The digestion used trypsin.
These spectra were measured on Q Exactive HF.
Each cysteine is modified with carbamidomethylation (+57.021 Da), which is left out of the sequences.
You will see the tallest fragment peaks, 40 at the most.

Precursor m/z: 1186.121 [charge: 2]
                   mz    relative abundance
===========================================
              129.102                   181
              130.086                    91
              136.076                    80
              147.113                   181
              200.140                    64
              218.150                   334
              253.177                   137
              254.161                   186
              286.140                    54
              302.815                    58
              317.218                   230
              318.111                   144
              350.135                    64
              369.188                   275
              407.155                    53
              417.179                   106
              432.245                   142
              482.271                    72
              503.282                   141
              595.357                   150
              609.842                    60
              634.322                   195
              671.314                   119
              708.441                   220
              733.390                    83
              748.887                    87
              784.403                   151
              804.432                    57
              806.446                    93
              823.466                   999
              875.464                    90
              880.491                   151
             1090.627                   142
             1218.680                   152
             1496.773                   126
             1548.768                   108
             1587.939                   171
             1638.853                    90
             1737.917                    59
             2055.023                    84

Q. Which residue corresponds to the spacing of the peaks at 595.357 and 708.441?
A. The two peaks differ by 113.084; this matches leucine or isoleucine (L/I), residue mass 113.084.

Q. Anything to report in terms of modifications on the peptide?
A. None to report.

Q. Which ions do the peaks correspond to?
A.
- 147.11: y1
- 218.15: y2
- 317.22: y3
- 432.25: y4
- 503.28: y5
- 634.32: y6
- 733.39: y7
- 804.43: y8
- 875.46: y9
- 1548.77: y15
- 254.16: b2
- 369.19: b3
- 482.27: b4
- 595.36: b5
- 708.44: b6
- 823.47: b7
- 880.49: b8
- 1090.63: b10
- 1218.68: b11
- 609.84: b11²⁺
- 1496.77: b13
- 748.89: b13²⁺
- 784.40: b14²⁺
- 1638.85: b15
- 1737.92: b16
- 2055.02: b19
- 129.10: y1-H2O
- 130.09: y1-NH3
- 200.14: y2-H2O
- 806.45: b7-NH3
- 286.14: internal-IDG
- 318.11: internal-MAD
- 350.14: internal-YDA
- 407.16: internal-QYD
- 417.18: internal-VMAD
- 136.08: Imm-Y

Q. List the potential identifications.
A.
- RPDLIIDGPLQYDAAVMADVAK: firm

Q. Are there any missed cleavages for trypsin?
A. None were missed.